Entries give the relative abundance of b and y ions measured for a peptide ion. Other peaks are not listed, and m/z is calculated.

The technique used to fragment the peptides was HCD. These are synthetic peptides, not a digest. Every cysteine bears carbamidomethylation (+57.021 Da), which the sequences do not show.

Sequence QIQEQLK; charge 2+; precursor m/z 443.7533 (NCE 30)
147.11/523 (y1+)
242.15/169 (b2+)
260.20/354 (y2+)
323.18/77 (y5++)
379.72/15 (y6++)
388.26/200 (y3+)
517.30/692 (y4+)
645.36/1000 (y5+)
740.39/46 (b6+)
758.44/138 (y6+)

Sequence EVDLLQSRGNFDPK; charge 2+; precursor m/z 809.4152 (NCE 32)
147.11/90 (y1+)
229.12/20 (b2+)
244.17/1000 (y2+)
344.15/60 (b3+)
359.19/10 (y3+)
457.23/30 (b4+)
570.31/10 (b5+)
637.85/40 (y11++)
695.36/20 (y12++)
920.46/30 (y8+)
941.51/20 (b8+)
1048.52/50 (y9+)
1112.57/20 (b10+)
1161.60/30 (y10+)
1259.64/20 (b11+)
1374.66/680 (b12+)
1389.71/20 (y12+)

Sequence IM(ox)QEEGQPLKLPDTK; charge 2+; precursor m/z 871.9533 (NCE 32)
147.11/90 (y1+)
248.16/660 (y2+)
261.13/220 (b2+)
363.19/80 (y3+)
389.19/120 (b3+)
460.24/1000 (y4+)
518.23/100 (b4+)
573.32/260 (y5+)
647.27/50 (b5+)
701.42/180 (y6+)
704.29/20 (b6+)
741.89/10 (y13++)
814.50/40 (y7+)
832.35/90 (b7+)
911.56/460 (y8+)
1042.49/20 (b9+)
1096.64/160 (y10+)
1170.58/20 (b10+)
1225.68/90 (y11+)
1283.67/80 (b11+)
1354.72/70 (y12+)
1482.78/40 (y13+)
1495.75/20 (b13+)